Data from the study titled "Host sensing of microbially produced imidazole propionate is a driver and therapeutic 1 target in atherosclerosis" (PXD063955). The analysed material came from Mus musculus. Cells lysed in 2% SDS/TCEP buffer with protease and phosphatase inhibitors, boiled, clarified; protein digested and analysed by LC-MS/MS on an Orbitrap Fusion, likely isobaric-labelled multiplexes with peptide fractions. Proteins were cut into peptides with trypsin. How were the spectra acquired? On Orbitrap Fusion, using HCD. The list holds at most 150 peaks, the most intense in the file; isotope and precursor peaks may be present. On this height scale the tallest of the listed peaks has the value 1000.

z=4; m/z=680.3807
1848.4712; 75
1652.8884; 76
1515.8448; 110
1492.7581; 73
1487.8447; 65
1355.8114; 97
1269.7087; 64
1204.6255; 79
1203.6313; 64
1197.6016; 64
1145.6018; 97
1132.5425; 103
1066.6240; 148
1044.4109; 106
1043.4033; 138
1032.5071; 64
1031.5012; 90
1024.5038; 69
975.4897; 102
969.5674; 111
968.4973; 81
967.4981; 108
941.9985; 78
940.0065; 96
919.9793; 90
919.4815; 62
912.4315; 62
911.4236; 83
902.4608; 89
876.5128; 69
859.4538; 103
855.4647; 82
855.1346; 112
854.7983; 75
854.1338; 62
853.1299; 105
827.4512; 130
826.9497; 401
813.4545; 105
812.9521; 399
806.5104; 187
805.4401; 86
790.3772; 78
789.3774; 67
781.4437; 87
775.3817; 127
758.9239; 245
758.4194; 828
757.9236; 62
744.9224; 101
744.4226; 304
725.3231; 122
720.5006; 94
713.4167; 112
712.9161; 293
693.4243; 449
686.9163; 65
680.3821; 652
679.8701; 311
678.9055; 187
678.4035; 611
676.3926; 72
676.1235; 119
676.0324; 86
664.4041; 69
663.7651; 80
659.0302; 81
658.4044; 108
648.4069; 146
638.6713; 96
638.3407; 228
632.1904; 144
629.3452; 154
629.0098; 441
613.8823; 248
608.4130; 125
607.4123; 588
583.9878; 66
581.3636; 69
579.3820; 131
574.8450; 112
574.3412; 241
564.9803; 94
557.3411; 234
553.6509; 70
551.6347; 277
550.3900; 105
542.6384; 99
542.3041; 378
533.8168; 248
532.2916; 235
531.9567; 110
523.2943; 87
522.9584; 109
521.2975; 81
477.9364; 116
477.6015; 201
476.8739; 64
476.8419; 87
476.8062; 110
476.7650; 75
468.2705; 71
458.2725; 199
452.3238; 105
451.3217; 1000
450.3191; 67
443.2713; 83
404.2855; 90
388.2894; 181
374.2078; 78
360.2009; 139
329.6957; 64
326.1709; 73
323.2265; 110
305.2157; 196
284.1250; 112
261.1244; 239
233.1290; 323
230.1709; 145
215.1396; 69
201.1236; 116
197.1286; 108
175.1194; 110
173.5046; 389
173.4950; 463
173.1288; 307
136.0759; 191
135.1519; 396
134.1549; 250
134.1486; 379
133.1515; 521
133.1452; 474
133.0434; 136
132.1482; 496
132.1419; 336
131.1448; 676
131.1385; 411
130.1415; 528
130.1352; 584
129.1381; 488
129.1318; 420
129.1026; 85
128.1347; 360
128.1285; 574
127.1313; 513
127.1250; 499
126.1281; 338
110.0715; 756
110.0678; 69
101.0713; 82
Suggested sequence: [TMTpro]-VRPITNQIEC[Carbamidomethyl]HPYLNQK[TMTpro]
Confidence: almost certain, 99%
Formula: C108[13C]14H198N30[15N]4O33S | Share of listed intensity explained: 57% | Cleavages seen: 11 of 16 | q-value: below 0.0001 | Observed mass: 2717.494 Da | Order not fixed by the main ion series: R2-Q7
Fragment assignments: imm Q 101.0713 | imm H 110.0715 | tag reporter 126.1281 | tag reporter 127.1250 | tag reporter 127.1313 | tag reporter 128.1285 | tag reporter 128.1347 | tag reporter 129.1318 | tag reporter 129.1381 | tag reporter 130.1352 | tag reporter 130.1415 | tag reporter 131.1385 | tag reporter 131.1448 | tag reporter 132.1419 | tag reporter 132.1482 | imm C(cam) 133.0434 | tag reporter 133.1452 | tag reporter 133.1515 | tag reporter 134.1486 | tag reporter 134.1549 | tag reporter 135.1519 | imm Y 136.0759 | cleaved tag 305.2157 | PYL internal 374.2078 | b1+ 404.2855 | y1+ 451.3217 | y1+ 13C 452.3238 | y6++ 533.8168 | b11+++ 551.6347 | b7++ 557.3411 | y2+ 579.3820 | b12+++ 583.9878 | b8++ 613.8823 | b13+++ 638.3407 | b13+++ 13C 638.6713 | b14+++ 676.0324 | prec-NH3++++ 676.1235 | y3-NH3+ 676.3926 | b9++ 678.4035 | b9++ 13C 678.9055 | prec++++ 680.3821 | y3+ 693.4243 | b10++ 758.4194 | b10++ 13C 758.9239 | y4+ 806.5104 | b11++ 826.9497 | b11++ 13C 827.4512 | y5+ 969.5674 | y6+ 1066.6240 | b9+ 1355.8114 | a10+ 1487.8447 | y9+ 1492.7581 | b10+ 1515.8448 | b11+ 1652.8884